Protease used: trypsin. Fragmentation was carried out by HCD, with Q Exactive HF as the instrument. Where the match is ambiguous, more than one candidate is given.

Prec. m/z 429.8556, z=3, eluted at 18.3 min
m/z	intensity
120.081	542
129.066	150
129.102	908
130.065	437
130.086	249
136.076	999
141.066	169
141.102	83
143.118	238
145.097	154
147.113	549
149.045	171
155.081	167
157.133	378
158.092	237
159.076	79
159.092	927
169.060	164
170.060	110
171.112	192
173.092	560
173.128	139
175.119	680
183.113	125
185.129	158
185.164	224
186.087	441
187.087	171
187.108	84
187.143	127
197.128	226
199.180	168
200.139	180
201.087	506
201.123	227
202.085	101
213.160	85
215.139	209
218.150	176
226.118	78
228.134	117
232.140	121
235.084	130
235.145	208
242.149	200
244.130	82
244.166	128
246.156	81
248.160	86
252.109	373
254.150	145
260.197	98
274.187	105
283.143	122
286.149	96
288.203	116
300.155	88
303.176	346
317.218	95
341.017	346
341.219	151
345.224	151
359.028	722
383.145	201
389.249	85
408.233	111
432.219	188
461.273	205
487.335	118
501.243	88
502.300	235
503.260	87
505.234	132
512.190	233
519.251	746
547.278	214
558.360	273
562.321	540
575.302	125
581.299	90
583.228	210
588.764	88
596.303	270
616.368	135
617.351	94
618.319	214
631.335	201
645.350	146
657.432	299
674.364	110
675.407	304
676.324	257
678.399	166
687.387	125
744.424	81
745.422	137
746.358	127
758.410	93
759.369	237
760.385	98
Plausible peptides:
#1 NHMEAWSEQR [99%]
Chemical formula: C53H78N18O18S
Theoretical neutral mass: 1286.5462 Da
Share of listed intensity explained: 20%
Cleavages seen: 8 of 9
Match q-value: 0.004
Neutral mass: 1286.545 Da
Residues whose order the peaks leave open: N1-H2
Ion assignments: 159.092 imm. W, 519.251 y4, 175.119 y1, 252.109 b2, 303.176 y2, 158.092 y1-NH3, 512.190 b4, 583.228 b5, 383.145 b3, 432.219 y3, 235.084 b2-NH3, 286.149 y2-NH3, 501.243 y4-H2O